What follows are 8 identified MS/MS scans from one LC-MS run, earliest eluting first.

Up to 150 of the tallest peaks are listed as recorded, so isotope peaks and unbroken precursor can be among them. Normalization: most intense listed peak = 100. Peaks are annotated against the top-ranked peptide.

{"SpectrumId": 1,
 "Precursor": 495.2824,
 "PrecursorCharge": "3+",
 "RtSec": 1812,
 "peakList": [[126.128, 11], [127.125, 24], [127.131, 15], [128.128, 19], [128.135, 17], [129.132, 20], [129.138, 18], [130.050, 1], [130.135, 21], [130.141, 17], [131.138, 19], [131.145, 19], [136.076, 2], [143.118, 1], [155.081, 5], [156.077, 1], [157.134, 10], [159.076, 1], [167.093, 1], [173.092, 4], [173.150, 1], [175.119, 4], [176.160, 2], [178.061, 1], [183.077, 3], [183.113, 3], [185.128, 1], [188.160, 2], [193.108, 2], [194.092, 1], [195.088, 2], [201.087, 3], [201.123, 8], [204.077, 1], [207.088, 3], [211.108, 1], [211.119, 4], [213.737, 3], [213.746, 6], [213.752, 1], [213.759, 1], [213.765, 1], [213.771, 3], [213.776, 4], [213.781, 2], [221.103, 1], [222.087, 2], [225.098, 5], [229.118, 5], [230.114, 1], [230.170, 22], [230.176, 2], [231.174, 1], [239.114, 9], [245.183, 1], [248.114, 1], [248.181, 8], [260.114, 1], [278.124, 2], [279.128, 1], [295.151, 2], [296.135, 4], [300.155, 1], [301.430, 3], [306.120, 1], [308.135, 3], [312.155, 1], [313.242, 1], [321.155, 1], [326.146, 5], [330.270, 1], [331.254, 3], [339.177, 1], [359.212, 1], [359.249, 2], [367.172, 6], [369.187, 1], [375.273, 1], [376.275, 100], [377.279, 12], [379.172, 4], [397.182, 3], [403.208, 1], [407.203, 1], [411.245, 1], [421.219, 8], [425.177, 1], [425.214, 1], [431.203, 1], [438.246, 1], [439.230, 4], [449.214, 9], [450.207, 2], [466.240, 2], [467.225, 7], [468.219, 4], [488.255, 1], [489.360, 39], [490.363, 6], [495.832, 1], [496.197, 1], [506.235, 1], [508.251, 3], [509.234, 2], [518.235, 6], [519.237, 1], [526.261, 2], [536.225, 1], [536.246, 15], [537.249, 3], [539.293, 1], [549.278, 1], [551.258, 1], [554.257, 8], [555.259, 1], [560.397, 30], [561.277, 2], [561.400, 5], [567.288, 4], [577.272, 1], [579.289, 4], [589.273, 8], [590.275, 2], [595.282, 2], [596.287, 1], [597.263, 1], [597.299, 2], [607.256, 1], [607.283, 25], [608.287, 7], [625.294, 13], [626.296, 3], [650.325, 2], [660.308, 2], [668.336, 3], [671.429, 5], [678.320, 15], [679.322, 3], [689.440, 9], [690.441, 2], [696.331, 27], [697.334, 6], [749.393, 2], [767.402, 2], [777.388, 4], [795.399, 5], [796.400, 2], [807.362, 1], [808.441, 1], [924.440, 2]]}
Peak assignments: {"126.128": "reporter", "127.125": "reporter", "127.131": "reporter", "128.128": "reporter", "128.135": "reporter", "129.132": "reporter", "129.138": "reporter", "130.135": "reporter", "130.141": "reporter", "131.138": "reporter", "131.145": "reporter", "157.134": "internal AL-28", "159.076": "internal SA", "173.092": "internal EA-28", "183.077": "internal EA-18", "185.128": "internal AL", "201.087": "internal EA", "201.123": "a2", "207.088": "internal HS-18", "211.108": "b2-18", "211.119": "internal TH-28", "221.103": "internal TH-18", "225.098": "internal HS", "229.118": "b2", "230.114": "internal SAA", "230.170": "intact tag", "231.174": "intact tag M+1", "239.114": "internal TH", "245.183": "y2(2+)", "278.124": "internal HSA-18", "279.128": "internal HSA-18 M+1", "296.135": "internal HSA", "300.155": "internal AVE", "308.135": "internal THS-18", "312.155": "b3-18", "326.146": "internal THS", "359.249": "y1-17", "367.172": "internal HSAA", "376.275": "y1", "377.279": "y1 M+1", "397.182": "internal THSA", "425.214": "internal VTHS", "439.230": "a4", "449.214": "b4-18", "467.225": "b4", "489.360": "y2", "490.363": "y2 M+1", "526.261": "a5", "536.246": "b5-18", "537.249": "b5-18 M+1", "554.257": "b5", "555.259": "b5 M+1", "560.397": "y3", "561.400": "y3 M+1", "597.299": "a6", "607.283": "b6-18", "608.287": "b6-18 M+1", "625.294": "b6", "626.296": "b6 M+1", "668.336": "a7", "671.429": "y4-18", "678.320": "b7-18", "679.322": "b7-18 M+1", "689.440": "y4", "690.441": "y4 M+1", "696.331": "b7", "697.334": "b7 M+1", "767.402": "a8", "777.388": "b8-18", "795.399": "b8", "796.400": "b8 M+1", "924.440": "b9"}
Proposed sequence: EVTHSAAVEALK(tmt)
Conf.: 99%
Not ruled out: none in contention
Theoretical neutral mass: 1482.8245 Da
Error: +0.6 ppm
Bond coverage: 9 of 11
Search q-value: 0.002

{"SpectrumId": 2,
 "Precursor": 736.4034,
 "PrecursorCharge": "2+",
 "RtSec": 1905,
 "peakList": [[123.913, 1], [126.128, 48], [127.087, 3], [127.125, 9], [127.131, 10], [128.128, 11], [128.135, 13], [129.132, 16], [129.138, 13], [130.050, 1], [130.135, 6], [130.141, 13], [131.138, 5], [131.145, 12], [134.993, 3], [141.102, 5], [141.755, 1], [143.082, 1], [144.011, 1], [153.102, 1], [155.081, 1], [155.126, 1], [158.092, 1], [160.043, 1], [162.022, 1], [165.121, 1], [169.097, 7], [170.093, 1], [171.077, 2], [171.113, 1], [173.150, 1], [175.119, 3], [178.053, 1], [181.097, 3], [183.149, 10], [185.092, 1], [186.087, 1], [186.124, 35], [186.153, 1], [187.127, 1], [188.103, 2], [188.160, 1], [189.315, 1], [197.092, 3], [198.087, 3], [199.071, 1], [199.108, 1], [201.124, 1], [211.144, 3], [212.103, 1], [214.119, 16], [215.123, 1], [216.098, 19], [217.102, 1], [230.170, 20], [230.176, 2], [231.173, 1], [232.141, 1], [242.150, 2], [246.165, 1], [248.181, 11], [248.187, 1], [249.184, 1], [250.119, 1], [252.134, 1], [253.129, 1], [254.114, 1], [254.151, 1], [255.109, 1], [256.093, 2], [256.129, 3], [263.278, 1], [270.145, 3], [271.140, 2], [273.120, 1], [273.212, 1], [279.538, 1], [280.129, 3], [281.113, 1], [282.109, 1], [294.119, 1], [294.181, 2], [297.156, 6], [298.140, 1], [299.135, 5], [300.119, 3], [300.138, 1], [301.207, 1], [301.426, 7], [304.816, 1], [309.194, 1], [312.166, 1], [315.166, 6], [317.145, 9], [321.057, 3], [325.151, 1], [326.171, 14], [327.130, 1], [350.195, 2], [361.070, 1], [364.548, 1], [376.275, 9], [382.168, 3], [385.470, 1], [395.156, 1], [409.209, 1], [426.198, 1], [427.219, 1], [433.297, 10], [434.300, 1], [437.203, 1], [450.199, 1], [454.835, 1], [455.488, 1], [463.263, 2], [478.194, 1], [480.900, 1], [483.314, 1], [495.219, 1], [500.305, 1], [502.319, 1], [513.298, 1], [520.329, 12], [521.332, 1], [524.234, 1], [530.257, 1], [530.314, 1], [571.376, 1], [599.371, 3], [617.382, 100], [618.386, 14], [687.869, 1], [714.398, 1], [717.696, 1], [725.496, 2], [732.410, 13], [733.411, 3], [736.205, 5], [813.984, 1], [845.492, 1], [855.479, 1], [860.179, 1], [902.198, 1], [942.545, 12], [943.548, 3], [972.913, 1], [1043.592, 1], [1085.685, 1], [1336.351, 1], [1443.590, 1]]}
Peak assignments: {"126.128": "reporter", "127.125": "reporter", "127.131": "reporter", "128.128": "reporter", "128.135": "reporter", "129.132": "reporter", "129.138": "reporter", "130.135": "reporter", "130.141": "reporter", "131.138": "reporter", "131.145": "reporter", "171.113": "internal TP-28", "181.097": "internal TP-18", "183.149": "internal PI-28", "185.092": "internal PS", "186.124": "a2", "187.127": "a2 M+1", "188.103": "internal TN-28", "197.092": "b2-17", "198.087": "internal TN-18", "199.108": "internal TP", "201.124": "internal VT", "211.144": "internal PI", "214.119": "b2", "215.123": "b2 M+1", "216.098": "internal TN", "217.102": "internal TN M+1", "230.170": "intact tag", "231.173": "intact tag M+1", "282.109": "internal DPS-18", "297.156": "b3-18", "298.140": "b3-17", "299.135": "internal TNT-18", "300.119": "internal DPS", "300.138": "internal TNT-18 M+1", "315.166": "b3", "317.145": "internal TNT", "326.171": "internal PID", "376.275": "y1", "427.219": "internal TPID", "433.297": "y2", "434.300": "y2 M+1", "463.263": "y7-17(2+)", "502.319": "y3-18", "513.298": "y8-18(2+)", "520.329": "y3", "521.332": "y3 M+1", "530.257": "b5", "599.371": "y4-18", "617.382": "y4", "618.386": "y4 M+1", "714.398": "y5-18", "732.410": "y5", "733.411": "y5 M+1", "845.492": "y6", "942.545": "y7", "943.548": "y7 M+1", "1043.592": "y8"}
Proposed sequence: NVTNTPIDPSGK(tmt)
Conf.: 99%
Not ruled out: none in contention
Theoretical neutral mass: 1470.7881 Da
Error: +2.8 ppm
Bond coverage: 10 of 11
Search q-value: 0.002
Protein: Signal-induced proliferation-associated 1-like protein 1 (Sipa1l1, Q8C0T5)
Taxon: Mus musculus

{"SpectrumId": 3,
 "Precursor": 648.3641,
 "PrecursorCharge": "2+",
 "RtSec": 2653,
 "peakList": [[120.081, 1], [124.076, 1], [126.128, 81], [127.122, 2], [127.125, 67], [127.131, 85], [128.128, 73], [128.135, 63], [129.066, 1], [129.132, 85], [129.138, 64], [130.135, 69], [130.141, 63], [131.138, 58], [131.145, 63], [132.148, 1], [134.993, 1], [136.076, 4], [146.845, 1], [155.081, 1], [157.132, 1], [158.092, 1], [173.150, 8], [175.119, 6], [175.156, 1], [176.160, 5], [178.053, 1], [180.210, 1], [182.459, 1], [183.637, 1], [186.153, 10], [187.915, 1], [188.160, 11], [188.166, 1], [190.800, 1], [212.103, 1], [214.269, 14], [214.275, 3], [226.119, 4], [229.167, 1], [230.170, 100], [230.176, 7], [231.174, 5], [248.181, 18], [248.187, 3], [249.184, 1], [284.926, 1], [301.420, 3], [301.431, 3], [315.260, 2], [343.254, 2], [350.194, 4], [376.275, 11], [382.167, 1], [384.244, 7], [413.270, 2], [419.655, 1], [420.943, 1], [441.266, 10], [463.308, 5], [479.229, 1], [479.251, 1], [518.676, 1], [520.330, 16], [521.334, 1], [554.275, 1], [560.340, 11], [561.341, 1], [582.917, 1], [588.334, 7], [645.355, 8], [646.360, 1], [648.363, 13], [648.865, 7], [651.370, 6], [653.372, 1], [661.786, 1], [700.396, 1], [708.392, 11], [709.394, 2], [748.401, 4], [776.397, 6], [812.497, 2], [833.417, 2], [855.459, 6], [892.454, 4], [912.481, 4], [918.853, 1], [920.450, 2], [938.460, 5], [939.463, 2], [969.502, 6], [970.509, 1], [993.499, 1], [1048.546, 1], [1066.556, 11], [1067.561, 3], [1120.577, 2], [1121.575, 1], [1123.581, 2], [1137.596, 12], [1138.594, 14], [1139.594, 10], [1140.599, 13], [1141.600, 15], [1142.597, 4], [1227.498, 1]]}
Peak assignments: {"120.081": "F immonium", "126.128": "reporter", "127.122": "reporter", "127.125": "reporter", "127.131": "reporter", "128.128": "reporter", "128.135": "reporter", "129.132": "reporter", "129.138": "reporter", "130.135": "reporter", "130.141": "reporter", "131.138": "reporter", "131.145": "reporter", "132.148": "reporter M+1", "230.170": "intact tag", "231.174": "intact tag M+1", "376.275": "y1", "384.244": "b2", "413.270": "a3", "441.266": "b3", "463.308": "y2", "520.330": "y3", "521.334": "y3 M+1", "560.340": "a4", "561.341": "a4 M+1", "588.334": "b4", "645.355": "b5", "646.360": "b5 M+1", "648.363": "p(2+)", "648.865": "p(2+) M+1", "651.370": "y4", "708.392": "y5", "709.394": "y5 M+1", "748.401": "a6", "776.397": "b6", "833.417": "b7", "855.459": "y6", "892.454": "a8", "912.481": "y7", "920.450": "b8", "969.502": "y8", "970.509": "y8 M+1"}
Proposed sequence: (tmt)-PGGFGMGSK(tmt)
Conf.: 99%
Not ruled out: none in contention
Theoretical neutral mass: 1294.7109 Da
Error: +2.1 ppm
Bond coverage: 8 of 8
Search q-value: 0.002
Protein: Auxilin (Dnajc6, Q80TZ3)
Taxon: Mus musculus

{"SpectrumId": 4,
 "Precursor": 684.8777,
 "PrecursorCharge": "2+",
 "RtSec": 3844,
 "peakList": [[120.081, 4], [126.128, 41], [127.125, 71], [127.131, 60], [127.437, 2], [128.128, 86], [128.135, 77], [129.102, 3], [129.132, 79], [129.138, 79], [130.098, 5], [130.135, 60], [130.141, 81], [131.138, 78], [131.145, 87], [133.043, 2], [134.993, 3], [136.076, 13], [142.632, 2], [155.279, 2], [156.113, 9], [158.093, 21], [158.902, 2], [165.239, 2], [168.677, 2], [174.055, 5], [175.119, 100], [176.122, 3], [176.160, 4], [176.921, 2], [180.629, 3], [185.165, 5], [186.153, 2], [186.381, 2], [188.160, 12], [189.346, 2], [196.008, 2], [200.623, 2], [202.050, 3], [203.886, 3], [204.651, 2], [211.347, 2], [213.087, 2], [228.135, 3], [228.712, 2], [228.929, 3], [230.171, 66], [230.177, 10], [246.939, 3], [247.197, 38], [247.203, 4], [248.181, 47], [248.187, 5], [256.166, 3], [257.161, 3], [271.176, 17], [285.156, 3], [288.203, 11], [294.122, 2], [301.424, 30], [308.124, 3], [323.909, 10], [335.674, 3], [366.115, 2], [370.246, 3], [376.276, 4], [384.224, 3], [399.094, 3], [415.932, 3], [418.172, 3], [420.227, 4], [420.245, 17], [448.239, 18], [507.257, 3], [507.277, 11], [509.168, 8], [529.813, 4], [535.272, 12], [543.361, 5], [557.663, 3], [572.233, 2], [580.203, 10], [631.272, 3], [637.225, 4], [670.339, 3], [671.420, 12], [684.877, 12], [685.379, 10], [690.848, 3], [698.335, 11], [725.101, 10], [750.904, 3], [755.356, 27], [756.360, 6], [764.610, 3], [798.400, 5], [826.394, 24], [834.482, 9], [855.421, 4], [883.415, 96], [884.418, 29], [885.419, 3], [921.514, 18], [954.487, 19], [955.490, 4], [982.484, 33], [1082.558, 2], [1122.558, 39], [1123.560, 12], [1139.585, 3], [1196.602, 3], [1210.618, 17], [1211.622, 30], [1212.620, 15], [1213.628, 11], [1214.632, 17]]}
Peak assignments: {"126.128": "reporter", "127.125": "reporter", "127.131": "reporter", "128.128": "reporter", "128.135": "reporter", "129.132": "reporter", "129.138": "reporter", "130.135": "reporter", "130.141": "reporter", "131.138": "reporter", "131.145": "reporter", "136.076": "Y immonium", "158.093": "y1-17", "175.119": "y1", "176.122": "y1 M+1", "228.135": "internal AGV", "230.171": "intact tag", "256.166": "internal GVV", "271.176": "y2-17", "285.156": "internal GAGV", "288.203": "y2", "308.124": "internal SYG", "370.246": "y3-17", "420.245": "a1", "448.239": "b1", "507.277": "a2", "535.272": "b2", "543.361": "y5", "670.339": "a3", "671.420": "y7", "684.877": "p(2+)", "685.379": "p(2+) M+1", "698.335": "b3", "755.356": "b4", "756.360": "b4 M+1", "798.400": "a5", "826.394": "b5", "834.482": "y8", "855.421": "a6", "883.415": "b6", "884.418": "b6 M+1", "885.419": "b6 M+2", "921.514": "y9", "954.487": "a7", "955.490": "a7 M+1", "982.484": "b7"}
Proposed sequence: (tmt)-W(diox)SYGAGVVLR
Conf.: 90%
Not ruled out: none in contention
Theoretical neutral mass: 1367.7400 Da
Error: +0.6 ppm
Bond coverage: 9 of 9
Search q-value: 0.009
Protein: Sorting and assembly machinery component 50 homolog (Samm50, Q8BGH2)
Taxon: Mus musculus

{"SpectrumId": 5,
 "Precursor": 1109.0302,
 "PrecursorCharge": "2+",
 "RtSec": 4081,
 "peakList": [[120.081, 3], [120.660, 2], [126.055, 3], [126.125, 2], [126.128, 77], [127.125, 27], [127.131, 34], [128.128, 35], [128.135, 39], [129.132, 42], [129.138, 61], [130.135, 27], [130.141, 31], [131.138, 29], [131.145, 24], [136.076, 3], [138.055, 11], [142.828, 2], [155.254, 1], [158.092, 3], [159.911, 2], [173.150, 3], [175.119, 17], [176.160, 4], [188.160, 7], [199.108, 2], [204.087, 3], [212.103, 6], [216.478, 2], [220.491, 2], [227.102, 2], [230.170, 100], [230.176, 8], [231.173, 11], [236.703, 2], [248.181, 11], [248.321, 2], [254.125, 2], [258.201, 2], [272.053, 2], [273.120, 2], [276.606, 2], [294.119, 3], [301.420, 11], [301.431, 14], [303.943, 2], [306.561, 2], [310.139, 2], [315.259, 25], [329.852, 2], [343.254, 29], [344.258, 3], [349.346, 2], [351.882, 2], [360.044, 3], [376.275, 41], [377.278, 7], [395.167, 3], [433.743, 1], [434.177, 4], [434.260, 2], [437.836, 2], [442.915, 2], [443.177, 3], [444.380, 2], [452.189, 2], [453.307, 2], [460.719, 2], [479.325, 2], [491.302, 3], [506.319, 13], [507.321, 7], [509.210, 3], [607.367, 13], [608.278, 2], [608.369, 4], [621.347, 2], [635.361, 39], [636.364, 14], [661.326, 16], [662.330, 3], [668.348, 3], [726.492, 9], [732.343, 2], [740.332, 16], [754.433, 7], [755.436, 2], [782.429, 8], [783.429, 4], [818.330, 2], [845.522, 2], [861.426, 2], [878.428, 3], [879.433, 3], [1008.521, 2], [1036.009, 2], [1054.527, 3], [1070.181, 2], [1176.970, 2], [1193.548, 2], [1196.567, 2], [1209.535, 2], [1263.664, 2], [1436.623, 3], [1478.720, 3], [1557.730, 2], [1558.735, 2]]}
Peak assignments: {"120.081": "F immonium", "126.125": "reporter", "126.128": "reporter", "127.125": "reporter", "127.131": "reporter", "128.128": "reporter", "128.135": "reporter", "129.132": "reporter", "129.138": "reporter", "130.135": "reporter", "130.141": "reporter", "131.138": "reporter", "131.145": "reporter", "136.076": "Y immonium", "230.170": "intact tag", "231.173": "intact tag M+1", "315.259": "a1", "343.254": "b1", "344.258": "b1 M+1", "376.275": "y1", "377.278": "y1 M+1", "443.177": "internal PETD", "491.302": "y2", "506.319": "b2", "507.321": "b2 M+1", "607.367": "a3", "608.369": "a3 M+1", "635.361": "b3", "636.364": "b3 M+1", "754.433": "a4", "755.436": "a4 M+1", "782.429": "b4", "783.429": "b4 M+1", "878.428": "y5", "879.433": "y5 M+1", "1008.521": "b6", "1209.535": "y8"}
Proposed sequence: (tmt)-IYEFPETDDEEEN(deam)K(tmt)
Conf.: 99%
Not ruled out: none in contention
Theoretical neutral mass: 2216.0414 Da
Error: +2.0 ppm
Bond coverage: 8 of 13
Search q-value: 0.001
Protein: Septin-7 (Septin7, O55131)
Taxon: Mus musculus

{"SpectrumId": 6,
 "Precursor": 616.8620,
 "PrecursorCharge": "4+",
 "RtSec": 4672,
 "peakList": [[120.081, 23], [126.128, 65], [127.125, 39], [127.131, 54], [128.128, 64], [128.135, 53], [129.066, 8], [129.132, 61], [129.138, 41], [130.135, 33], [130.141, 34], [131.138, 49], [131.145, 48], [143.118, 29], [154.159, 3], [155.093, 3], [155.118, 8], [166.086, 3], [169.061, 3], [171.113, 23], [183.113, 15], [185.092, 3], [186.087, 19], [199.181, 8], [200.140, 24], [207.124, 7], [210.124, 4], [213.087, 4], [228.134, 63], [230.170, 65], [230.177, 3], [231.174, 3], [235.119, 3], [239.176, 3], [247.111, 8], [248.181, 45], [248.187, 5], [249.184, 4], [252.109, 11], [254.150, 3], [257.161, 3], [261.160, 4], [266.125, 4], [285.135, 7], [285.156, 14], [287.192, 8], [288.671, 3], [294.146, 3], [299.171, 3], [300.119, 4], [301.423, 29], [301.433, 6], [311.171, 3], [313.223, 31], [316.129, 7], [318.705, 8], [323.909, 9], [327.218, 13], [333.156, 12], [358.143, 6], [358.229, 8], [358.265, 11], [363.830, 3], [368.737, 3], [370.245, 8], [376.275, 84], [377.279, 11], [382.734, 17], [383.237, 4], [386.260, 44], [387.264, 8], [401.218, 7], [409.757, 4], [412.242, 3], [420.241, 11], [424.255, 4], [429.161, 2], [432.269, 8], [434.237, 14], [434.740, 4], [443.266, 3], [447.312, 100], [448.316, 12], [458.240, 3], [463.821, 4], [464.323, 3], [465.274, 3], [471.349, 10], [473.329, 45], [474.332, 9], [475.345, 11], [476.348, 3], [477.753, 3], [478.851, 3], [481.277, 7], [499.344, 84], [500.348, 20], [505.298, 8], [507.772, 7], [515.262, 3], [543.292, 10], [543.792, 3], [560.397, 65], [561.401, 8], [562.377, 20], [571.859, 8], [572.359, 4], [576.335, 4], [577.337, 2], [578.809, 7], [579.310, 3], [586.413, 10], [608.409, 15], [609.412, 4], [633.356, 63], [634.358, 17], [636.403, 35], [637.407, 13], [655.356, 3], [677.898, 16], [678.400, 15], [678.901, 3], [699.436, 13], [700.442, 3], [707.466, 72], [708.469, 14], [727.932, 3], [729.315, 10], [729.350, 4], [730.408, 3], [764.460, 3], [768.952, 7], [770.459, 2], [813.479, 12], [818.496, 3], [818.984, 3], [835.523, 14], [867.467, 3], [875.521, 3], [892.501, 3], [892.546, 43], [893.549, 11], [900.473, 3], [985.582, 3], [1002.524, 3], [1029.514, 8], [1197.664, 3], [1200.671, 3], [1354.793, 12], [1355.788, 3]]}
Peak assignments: {"126.128": "reporter", "127.125": "reporter", "127.131": "reporter", "128.128": "reporter", "128.135": "reporter", "129.132": "reporter", "129.138": "reporter", "130.135": "reporter", "130.141": "reporter", "131.138": "reporter", "131.145": "reporter", "230.170": "intact tag", "231.174": "intact tag M+1", "287.192": "b1", "300.119": "internal PDS", "318.705": "b4(2+)", "358.265": "a2", "376.275": "y1", "377.279": "y1 M+1", "382.734": "b5(2+)", "383.237": "b5(2+) M+1", "386.260": "b2", "387.264": "b2 M+1", "429.161": "internal PDSE", "432.269": "b6(2+)", "463.821": "y6(2+)", "464.323": "y6(2+) M+1", "471.349": "a3", "473.329": "y2", "474.332": "y2 M+1", "499.344": "b3", "500.348": "b3 M+1", "571.859": "y8(2+)", "572.359": "y8(2+) M+1", "586.413": "y3", "608.409": "a4", "609.412": "a4 M+1", "636.403": "b4", "637.407": "b4 M+1", "677.898": "y10(2+)", "678.400": "y10(2+) M+1", "678.901": "y10(2+) M+2", "764.460": "b5", "1354.793": "y10", "1355.788": "y10 M+1"}
Proposed sequence: (tmt)-GVLHQVM(ox)VPDSEALRIPK(tmt) picked at isotope +1
Conf.: 99%
Not ruled out: none in contention
Theoretical neutral mass: 2462.4085 Da
Bond coverage: 12 of 17
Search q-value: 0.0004
Protein: DnaJ homolog subfamily C member 11 (Dnajc11, Q5U458)
Taxon: Mus musculus

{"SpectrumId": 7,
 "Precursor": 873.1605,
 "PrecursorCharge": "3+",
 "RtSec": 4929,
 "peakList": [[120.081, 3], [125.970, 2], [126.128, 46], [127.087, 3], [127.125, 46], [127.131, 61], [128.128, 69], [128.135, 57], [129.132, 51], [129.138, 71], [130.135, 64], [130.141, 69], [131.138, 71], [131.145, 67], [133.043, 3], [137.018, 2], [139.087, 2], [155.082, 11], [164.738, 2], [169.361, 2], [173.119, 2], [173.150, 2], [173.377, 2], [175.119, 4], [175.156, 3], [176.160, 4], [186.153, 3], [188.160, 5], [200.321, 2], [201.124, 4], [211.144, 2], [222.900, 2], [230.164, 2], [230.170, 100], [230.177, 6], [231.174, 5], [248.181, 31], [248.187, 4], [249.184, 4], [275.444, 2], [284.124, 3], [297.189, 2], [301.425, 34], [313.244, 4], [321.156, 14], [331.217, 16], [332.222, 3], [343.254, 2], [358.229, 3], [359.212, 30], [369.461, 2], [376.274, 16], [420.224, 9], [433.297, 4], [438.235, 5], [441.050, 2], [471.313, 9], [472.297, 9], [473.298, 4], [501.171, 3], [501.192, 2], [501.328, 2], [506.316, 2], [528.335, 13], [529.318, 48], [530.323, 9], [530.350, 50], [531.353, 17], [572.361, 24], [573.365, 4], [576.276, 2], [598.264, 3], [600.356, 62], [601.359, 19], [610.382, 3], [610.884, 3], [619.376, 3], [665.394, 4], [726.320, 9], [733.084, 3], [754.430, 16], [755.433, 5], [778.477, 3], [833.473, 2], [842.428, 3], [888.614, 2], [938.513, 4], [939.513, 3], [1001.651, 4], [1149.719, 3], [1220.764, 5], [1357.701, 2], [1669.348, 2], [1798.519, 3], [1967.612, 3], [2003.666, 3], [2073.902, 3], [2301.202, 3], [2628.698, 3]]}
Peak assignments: {"120.081": "F immonium", "126.128": "reporter", "127.087": "internal PG-28", "127.125": "reporter", "127.131": "reporter", "128.128": "reporter", "128.135": "reporter", "129.132": "reporter", "129.138": "reporter", "130.135": "reporter", "130.141": "reporter", "131.138": "reporter", "131.145": "reporter", "133.043": "C(cam) immonium", "155.082": "internal PG", "201.124": "internal SL", "230.170": "intact tag", "231.174": "intact tag M+1", "331.217": "a1", "332.222": "a1 M+1", "359.212": "b1", "376.274": "y1", "433.297": "y2", "438.235": "internal PGPSV", "472.297": "b2", "473.298": "b2 M+1", "501.328": "y5(2+)", "529.318": "b3", "530.323": "b3 M+1", "530.350": "y3", "531.353": "y3 M+1", "572.361": "a4", "573.365": "a4 M+1", "598.264": "internal PGPSVC(cam)", "600.356": "b4", "601.359": "b4 M+1", "610.382": "y7(2+)", "610.884": "y7(2+) M+1", "619.376": "internal FNK(tmt)", "754.430": "b6", "755.433": "b6 M+1", "833.473": "b7-18", "938.513": "b8", "939.513": "b8 M+1", "1001.651": "y5"}
Proposed sequence: (tmt)-ELGAPGPSVC(cam)SLAFNK(tmt)PGK(tmt) picked at isotope +1
Conf.: 90%
Not ruled out: none in contention
Theoretical neutral mass: 2615.4714 Da
Bond coverage: 11 of 18
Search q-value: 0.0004
Protein: Telomerase protein component 1 (Tep1, P97499)
Taxon: Mus musculus

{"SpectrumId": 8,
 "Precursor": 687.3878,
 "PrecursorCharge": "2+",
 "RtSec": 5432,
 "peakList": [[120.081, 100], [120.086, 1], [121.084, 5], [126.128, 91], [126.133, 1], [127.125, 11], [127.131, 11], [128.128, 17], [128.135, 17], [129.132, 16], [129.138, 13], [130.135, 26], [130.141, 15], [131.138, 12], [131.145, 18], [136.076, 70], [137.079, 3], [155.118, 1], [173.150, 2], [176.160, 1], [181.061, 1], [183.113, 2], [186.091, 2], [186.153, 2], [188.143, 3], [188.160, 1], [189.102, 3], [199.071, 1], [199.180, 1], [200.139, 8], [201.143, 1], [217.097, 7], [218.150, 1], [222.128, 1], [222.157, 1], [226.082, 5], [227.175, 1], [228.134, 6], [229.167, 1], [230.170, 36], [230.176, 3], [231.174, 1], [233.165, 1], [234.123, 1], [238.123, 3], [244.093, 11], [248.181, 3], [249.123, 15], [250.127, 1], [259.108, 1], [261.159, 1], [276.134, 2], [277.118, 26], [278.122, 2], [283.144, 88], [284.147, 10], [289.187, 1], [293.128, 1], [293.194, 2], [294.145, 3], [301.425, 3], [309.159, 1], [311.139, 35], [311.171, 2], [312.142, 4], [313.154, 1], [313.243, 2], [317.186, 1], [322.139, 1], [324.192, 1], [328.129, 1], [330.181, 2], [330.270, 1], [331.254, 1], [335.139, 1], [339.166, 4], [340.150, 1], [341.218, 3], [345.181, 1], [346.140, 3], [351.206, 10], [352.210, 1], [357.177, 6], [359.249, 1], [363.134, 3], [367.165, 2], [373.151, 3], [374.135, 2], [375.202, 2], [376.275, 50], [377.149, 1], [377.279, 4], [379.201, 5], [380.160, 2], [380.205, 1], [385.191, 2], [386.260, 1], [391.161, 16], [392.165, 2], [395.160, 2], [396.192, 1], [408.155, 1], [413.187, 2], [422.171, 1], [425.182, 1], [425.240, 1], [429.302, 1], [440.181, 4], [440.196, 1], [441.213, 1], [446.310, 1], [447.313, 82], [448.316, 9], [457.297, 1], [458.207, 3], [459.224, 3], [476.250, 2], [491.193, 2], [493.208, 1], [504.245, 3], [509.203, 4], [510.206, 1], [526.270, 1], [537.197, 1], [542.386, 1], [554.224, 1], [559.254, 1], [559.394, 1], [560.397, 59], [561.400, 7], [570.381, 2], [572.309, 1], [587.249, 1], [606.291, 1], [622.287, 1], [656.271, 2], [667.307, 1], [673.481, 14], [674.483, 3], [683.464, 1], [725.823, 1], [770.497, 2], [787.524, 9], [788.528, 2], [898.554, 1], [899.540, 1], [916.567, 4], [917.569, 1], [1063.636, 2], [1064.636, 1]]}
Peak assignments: {"120.081": "F immonium", "121.084": "F immonium M+1", "126.128": "reporter", "126.133": "reporter", "127.125": "reporter", "127.131": "reporter", "128.128": "reporter", "128.135": "reporter", "129.132": "reporter", "129.138": "reporter", "130.135": "reporter", "130.141": "reporter", "131.138": "reporter", "131.145": "reporter", "136.076": "Y immonium", "137.079": "Y immonium M+1", "199.180": "internal LL-28", "200.139": "internal NL-28", "201.143": "internal NL-28 M+1", "226.082": "internal EN-18", "227.175": "internal LL", "228.134": "internal NL", "230.170": "intact tag", "231.174": "intact tag M+1", "244.093": "internal EN", "249.123": "internal FE-28", "250.127": "internal FE-28 M+1", "259.108": "internal FE-18", "277.118": "internal FE", "278.122": "internal FE M+1", "283.144": "a2", "284.147": "a2 M+1", "293.128": "b2-18", "311.139": "b2", "312.142": "b2 M+1", "339.166": "internal ENL-18", "341.218": "internal NLL", "357.177": "internal ENL", "359.249": "y1-17", "373.151": "internal FEN-18", "376.275": "y1", "377.279": "y1 M+1", "391.161": "internal FEN", "392.165": "internal FEN M+1", "422.171": "internal YFE-18", "429.302": "y2-18", "440.181": "internal YFE", "440.196": "b3-18", "447.313": "y2", "448.316": "y2 M+1", "458.207": "b3", "504.245": "internal FENL", "542.386": "y3-18", "554.224": "internal YFEN", "559.254": "a4", "560.397": "y3", "561.400": "y3 M+1", "587.249": "b4", "673.481": "y4", "674.483": "y4 M+1", "770.497": "y5-17", "787.524": "y5", "788.528": "y5 M+1", "898.554": "y6-18", "899.540": "y6-17", "916.567": "y6", "917.569": "y6 M+1", "1063.636": "y7", "1064.636": "y7 M+1"}
Proposed sequence: FYFENLLAK(tmt)
Conf.: 99%
Not ruled out: none in contention
Theoretical neutral mass: 1372.7594 Da
Error: +1.2 ppm
Bond coverage: 7 of 8
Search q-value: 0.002
Protein: Calcium/calmodulin-dependent protein kinase type II subunit beta (Camk2b, P28652)
Taxon: Mus musculus

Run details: Organism(s): Mus musculus. Experimental condition: run type: fraction series; material: hippocampus; time: 12 months of age; extract: RIPA-insoluble fraction (8 M urea, 2% SDS); tmt mix: wild type and N40K transgenic; fraction: 25. Protein digestion was performed with trypsin. The instrument was Q Exactive HF, and the fragmentation method was HCD.